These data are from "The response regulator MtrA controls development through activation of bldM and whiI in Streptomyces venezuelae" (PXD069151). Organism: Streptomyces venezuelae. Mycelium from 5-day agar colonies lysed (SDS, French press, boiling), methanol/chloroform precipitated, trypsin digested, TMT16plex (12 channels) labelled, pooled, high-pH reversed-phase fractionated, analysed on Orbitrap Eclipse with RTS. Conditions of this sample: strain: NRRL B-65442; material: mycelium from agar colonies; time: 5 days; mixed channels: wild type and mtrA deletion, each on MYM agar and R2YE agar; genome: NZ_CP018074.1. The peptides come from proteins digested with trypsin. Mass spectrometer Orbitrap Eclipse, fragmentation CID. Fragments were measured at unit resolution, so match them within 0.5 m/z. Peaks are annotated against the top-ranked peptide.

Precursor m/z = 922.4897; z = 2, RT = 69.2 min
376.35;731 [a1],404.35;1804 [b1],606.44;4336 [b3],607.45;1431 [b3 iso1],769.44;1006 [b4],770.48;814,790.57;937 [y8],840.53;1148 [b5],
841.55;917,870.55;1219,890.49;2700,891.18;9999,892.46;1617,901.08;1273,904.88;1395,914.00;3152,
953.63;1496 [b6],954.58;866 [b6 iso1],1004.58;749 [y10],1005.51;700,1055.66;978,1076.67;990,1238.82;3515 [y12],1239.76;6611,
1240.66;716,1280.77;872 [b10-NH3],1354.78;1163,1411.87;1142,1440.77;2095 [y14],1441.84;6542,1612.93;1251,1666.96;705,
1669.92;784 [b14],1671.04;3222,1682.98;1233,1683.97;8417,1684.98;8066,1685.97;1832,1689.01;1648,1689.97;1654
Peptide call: (+304.21)-VSDYALTGSVISGDR, confident
Formula: C73[13C]7H131N19[15N]2O28; Bonds covered: 7 of 14; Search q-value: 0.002; Peptide ends: one end was not made by the enzyme